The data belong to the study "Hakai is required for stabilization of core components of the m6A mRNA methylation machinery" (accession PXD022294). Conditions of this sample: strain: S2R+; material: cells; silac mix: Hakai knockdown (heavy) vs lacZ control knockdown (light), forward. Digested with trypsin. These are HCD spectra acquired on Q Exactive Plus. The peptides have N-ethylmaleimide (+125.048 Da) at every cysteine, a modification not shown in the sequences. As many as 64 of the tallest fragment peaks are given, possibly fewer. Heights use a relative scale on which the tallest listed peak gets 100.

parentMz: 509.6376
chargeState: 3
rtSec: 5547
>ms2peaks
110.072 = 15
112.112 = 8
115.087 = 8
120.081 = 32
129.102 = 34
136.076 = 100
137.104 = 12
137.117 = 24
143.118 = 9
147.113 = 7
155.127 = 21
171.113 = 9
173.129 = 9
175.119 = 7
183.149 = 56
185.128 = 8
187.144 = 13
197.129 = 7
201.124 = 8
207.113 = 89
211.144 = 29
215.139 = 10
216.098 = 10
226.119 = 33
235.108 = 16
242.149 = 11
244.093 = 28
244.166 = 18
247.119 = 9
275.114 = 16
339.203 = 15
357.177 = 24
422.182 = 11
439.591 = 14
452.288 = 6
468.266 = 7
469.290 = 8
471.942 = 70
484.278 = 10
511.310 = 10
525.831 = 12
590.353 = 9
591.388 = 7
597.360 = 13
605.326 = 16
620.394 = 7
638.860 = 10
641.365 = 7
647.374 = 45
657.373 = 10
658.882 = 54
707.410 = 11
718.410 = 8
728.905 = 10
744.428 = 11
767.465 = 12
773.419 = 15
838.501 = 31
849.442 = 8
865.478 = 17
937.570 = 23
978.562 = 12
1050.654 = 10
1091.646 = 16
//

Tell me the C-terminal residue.
Lysine, K.

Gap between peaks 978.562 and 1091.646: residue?
The distance between the peaks is 113.084, which fits the residue mass of leucine or isoleucine (L/I), 113.084.

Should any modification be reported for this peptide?
Yes, it bears a heavy SILAC label on K13.

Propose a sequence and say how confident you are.
#1 LPPQLLFIHQGQK(+8) (confidence 0.99)

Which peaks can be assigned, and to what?
471.942 (y12+++); 183.149 (a2+); 658.882 (y11++); 120.081 (Imm-F); 211.144 (b2+); 137.117 (y1-H2O+); 155.127 (y1+); 865.478 (y7+); 605.326 (y5+); 1091.646 (y9+); 339.203 (PQL internal); 110.072 (Imm-H); 439.591 (y11+++); 978.562 (y8+); 707.410 (y12++); 718.410 (y6+); 468.266 (y4+); 452.288 (PQLL internal)